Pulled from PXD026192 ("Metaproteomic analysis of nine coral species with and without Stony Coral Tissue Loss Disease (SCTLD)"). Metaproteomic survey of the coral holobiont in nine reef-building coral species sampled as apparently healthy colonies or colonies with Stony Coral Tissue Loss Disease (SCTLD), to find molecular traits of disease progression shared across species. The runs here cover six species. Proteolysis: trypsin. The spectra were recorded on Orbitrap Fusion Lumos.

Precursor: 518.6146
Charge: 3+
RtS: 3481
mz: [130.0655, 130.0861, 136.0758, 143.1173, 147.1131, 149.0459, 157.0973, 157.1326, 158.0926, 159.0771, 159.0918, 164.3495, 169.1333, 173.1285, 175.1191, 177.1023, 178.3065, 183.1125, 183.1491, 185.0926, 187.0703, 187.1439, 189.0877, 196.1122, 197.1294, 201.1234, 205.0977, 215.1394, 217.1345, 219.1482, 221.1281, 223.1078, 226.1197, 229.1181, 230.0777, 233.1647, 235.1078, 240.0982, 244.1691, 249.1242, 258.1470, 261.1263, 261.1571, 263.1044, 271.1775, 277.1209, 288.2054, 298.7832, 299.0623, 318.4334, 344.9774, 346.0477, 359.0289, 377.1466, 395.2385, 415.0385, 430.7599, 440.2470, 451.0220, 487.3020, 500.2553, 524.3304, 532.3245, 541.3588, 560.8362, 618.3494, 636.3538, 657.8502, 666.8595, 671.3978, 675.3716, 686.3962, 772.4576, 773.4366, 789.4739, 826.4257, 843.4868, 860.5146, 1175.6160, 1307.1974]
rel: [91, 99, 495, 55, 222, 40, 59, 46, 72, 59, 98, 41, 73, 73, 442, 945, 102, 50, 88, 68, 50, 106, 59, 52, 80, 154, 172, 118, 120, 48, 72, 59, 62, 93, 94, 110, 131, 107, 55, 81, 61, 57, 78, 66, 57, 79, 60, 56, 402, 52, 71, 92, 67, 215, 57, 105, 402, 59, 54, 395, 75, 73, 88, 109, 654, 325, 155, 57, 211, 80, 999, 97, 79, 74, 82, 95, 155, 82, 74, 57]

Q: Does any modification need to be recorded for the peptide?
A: No, none to report.

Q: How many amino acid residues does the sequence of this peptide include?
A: A total of 13 residues.

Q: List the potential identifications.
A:
#1 GFNDFIATFPLRR: 99%

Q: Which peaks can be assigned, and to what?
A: y1-NH3 158.0926, y1 175.1191, a2 177.1023, b2 205.0977, int TF-CO 221.1281, int ND 230.0777, int DF-CO 235.1078, int TF 249.1242, int DF 263.1044, int FND 377.1466, y6 2+ 395.2385, y7 2+ 430.7599, y8 2+ 487.3020, y4-NH3 524.3304, y4 541.3588, y9 2+ 560.8362, y10 2+ 618.3494, y11-NH3 2+ 666.8595, y5-NH3 671.3978, y11 2+ 675.3716, y6 789.4739, y7-NH3 843.4868, y7 860.5146

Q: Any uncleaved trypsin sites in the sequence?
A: 1 found, after R12.